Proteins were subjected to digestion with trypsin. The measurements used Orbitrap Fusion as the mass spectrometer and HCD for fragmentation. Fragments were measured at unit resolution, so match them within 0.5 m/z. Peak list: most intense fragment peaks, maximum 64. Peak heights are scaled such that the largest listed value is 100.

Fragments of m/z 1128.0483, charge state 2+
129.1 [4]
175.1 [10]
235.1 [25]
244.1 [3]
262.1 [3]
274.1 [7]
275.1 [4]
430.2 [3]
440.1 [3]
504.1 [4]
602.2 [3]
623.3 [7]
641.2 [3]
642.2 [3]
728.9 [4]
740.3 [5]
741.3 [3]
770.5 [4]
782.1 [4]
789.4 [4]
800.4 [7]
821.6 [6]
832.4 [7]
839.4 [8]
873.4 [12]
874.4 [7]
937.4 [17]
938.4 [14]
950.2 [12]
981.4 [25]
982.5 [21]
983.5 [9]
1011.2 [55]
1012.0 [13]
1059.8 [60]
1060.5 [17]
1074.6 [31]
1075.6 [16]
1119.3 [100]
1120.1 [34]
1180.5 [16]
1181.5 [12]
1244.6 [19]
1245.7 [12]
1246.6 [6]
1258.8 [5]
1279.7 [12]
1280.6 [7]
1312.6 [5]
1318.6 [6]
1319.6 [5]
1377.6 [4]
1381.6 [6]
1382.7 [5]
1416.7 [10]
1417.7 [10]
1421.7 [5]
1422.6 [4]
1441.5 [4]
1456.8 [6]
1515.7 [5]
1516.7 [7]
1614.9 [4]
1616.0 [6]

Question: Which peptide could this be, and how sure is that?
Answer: HPGSFDVVHVKDANGNSFATR
Probability correct: 99%

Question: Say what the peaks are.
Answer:
  175.1 y1
  235.1 b2
  274.1 b3-H2O
  623.3 b6-H2O
  641.2 b6
  740.3 b7
  839.4 b8
  937.4 y9
  981.4 b19-H2O++
  1011.2 y19++
  1059.8 y20++
  1075.6 b10
  1119.3 p-H2O++
  1180.5 y11
  1181.5 y11 iso1
  1279.7 y12
  1280.6 y12 iso1
  1318.6 b12
  1319.6 b12 iso1
  1416.7 y13
  1417.7 y13 iso1
  1515.7 y14
  1614.9 y15